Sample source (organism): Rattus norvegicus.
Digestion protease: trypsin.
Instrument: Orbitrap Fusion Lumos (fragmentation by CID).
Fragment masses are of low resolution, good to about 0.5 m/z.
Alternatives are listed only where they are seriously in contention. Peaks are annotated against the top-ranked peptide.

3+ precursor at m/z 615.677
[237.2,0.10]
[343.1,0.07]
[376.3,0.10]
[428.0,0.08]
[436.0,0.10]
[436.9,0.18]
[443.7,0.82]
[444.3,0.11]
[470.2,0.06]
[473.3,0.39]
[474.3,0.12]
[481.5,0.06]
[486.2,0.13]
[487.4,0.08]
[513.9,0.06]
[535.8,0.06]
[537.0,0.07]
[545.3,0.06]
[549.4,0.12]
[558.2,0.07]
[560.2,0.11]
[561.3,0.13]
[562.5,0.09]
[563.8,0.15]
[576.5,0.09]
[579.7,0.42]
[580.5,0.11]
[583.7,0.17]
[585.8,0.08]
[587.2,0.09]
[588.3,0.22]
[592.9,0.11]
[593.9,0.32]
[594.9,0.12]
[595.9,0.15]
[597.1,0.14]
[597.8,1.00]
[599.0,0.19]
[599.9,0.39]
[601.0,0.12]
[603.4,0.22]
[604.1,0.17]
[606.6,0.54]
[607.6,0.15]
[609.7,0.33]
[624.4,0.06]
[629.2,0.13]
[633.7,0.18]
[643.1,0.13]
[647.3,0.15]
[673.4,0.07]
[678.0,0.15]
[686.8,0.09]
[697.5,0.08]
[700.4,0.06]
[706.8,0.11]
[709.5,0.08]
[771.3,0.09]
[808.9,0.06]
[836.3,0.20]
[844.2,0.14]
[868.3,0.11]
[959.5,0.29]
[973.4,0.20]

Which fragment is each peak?
376.3: y_1 +K[TMT6plex], 647.3: y_4 +SSP, 436.9: y_6++ +PQ, 959.5: y_7 +S, 700.4: b_5, 443.7: b_7++ +AD, 973.4: b_8 +S, 487.4: b_8++, 535.8: b_9++ +P, 599.9: b_10++ +Q, 237.2: b_2++ or y_2++, 473.3: y_2 or b_2, 678.0: b_12-H2O++ or y_12-H2O++, 686.8: b_12++ or y_12++, 609.7: precursor-H2O+++

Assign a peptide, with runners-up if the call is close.
[TMT6plex]-RSVAGADSPQSSPK[TMT6plex] (0.99)

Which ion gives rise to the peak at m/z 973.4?
m/z 973.4 = b_8; the first 8 residues (RSVAGADS), charge 1+.

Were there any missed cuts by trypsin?
The sequence shows 1: after R1.

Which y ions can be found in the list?
y1, y4, y6 and y7.

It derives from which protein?
Isoleucine--tRNA ligase, mitochondrial (Iars2, A0A0G2K261), residues 43 to 56; it is shared, with other genes numbering 1.